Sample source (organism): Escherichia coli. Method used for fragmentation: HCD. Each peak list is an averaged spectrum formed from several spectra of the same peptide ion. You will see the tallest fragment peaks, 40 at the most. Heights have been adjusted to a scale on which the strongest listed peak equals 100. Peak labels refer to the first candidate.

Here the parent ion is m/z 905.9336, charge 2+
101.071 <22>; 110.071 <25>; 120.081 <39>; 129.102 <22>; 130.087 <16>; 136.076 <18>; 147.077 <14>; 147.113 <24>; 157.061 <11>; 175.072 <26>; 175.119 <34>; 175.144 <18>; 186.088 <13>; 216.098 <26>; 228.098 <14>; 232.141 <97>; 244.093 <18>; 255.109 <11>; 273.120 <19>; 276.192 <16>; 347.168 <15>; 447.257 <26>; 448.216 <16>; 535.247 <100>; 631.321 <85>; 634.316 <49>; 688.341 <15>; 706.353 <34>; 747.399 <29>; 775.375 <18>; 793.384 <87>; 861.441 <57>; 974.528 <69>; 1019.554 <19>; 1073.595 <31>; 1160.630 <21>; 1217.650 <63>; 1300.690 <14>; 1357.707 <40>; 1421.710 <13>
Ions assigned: 175.119 [y1 +R] | 232.141 [y2 +G] | 347.168 [y3 +D] | 448.216 [y4 +T] | 535.247 [y5 +S] | 634.316 [y6 +V] | 747.399 [y7 +L] | 861.441 [y8 +N] | 974.528 [y9 +L] | 1073.595 [y10 +V] | 1160.630 [y11 +S] | 1217.650 [y12 +G] | 1421.710 [y14 +GM(ox)] | 175.072 [b2 +SS] | 1300.690 [y13-CH4SO] | 1357.707 [y14-CH4SO] | 157.061 [b2-H2O] | 244.093 [b3-H2O] | 147.077 [a2] | 186.088 [int(QG)] | 216.098 [int(SQ)] | 255.109 [int(SQG-H2O)] | 273.120 [int(SQG)] | 101.071 [immonium Q]
Candidate peptides:
  SSSQGM(ox)GSVLNLVSTDGR (high)
Modified residues: oxidation on M6 | Explained intensity: 63% | Residues the ladder does not order: S3-Q4, G5-M6